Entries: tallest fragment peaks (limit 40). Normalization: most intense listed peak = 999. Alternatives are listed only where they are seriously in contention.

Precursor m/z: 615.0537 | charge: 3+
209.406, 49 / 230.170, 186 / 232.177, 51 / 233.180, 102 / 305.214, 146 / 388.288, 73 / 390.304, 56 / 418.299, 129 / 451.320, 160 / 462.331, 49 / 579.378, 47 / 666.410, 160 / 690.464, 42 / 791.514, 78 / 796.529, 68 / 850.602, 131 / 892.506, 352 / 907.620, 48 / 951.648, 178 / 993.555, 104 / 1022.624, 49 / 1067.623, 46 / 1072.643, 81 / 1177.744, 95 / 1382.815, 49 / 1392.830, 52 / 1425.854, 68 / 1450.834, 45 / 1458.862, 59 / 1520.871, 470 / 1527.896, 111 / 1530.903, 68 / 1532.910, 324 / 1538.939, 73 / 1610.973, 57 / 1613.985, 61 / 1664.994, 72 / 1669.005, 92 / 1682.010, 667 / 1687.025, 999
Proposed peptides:
#1 (tmtpro)-LK(tmtpro)TPESQK(tmtpro) (firm, 99%)
Molecular formula: C64[13C]21H146N14[15N]6O23
Theoretical neutral mass: 1842.1396 Da
Error: -0.2 ppm
Explained intensity: 29%
Protein: Nucleophosmin (NPM1, A0A9F2WFV9)
Position in protein: 225-232
Species: Python bivittatus
Observed mass: 1842.139 Da
Residues whose order the peaks leave open: P4-E5
Labelled peaks:
892.506 → y(5)
951.648 → b(3)
451.320 → y(1)
666.410 → y(3)
305.214 → intact tag
850.602 → b(2)
418.299 → b(1)
993.555 → y(6)
1177.744 → b(5)
1425.854 → y(7)
390.304 → a(1)
1392.830 → b(7)
579.378 → y(2)

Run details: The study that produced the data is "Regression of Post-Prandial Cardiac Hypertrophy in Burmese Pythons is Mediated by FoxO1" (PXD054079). Derived from Python bivittatus. Experimental condition: material: heart ventricle tissue; mixed: pooled feeding timepoints (TMT multiplex). Proteolytic enzyme: trypsin. Data acquired on Q Exactive HF-X. Processing: isotope clusters collapsed and converted to charge 1; other peaks left as measured.